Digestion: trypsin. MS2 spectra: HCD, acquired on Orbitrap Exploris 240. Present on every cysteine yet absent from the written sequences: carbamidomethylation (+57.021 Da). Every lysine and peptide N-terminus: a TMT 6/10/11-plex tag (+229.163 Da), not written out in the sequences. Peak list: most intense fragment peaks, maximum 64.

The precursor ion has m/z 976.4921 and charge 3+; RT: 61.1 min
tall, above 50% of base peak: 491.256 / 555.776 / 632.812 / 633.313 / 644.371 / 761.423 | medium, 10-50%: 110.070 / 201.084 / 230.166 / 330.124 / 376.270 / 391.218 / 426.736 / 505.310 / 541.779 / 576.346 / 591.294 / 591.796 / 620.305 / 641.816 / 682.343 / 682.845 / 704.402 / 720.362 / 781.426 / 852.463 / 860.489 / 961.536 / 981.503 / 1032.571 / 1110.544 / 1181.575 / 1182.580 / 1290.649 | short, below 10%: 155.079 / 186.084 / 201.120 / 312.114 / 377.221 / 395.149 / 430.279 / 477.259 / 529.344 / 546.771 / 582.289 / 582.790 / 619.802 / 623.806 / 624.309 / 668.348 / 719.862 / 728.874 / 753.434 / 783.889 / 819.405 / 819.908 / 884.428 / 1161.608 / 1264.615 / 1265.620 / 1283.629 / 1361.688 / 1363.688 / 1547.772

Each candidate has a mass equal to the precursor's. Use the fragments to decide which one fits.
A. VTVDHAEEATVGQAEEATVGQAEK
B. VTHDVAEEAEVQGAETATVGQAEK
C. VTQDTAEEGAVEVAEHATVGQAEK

The answer is VTVDHAEEATVGQAEEATVGQAEK, option A.

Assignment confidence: almost certain, 99%
Labelled peaks: 110.070 H immonium | 186.084 int(GQ) | 201.084 int(AE) | 201.120 int(TV) | 230.166 intact tag | 312.114 int(AEE-H2O) | 330.124 int(AEE) | 376.270 y1 | 391.218 b5(2+) | 426.736 b6(2+) | 430.279 b2 | 491.256 b7(2+) | 505.310 y2 | 529.344 b3 | 546.771 b8-H2O(2+) | 555.776 b8(2+) | 576.346 y3 | 582.289 b9-H2O(2+) | 582.790 b9-H2O(2+) isotope | 591.294 b9(2+) | 591.796 b9(2+) isotope | 632.812 b10-H2O(2+) | 633.313 b10-H2O(2+) isotope | 641.816 b10(2+) | 644.371 b4 | 682.343 b11-H2O(2+) | 682.845 b11-H2O(2+) isotope | 704.402 y4 | 719.862 b12(2+) | 753.434 a5 | 761.423 y5 | 781.426 b5 | 783.889 b13(2+) | 819.405 b14(2+) | 819.908 b14(2+) isotope | 852.463 b6 | 860.489 y6 | 961.536 y7 | 981.503 b7 | 1032.571 y8 | 1110.544 b8 | 1161.608 y9 | 1181.575 b9 | 1182.580 b9 isotope | 1264.615 b10-H2O | 1265.620 b10-H2O isotope | 1290.649 y10 | 1361.688 y11 | 1363.688 b11-H2O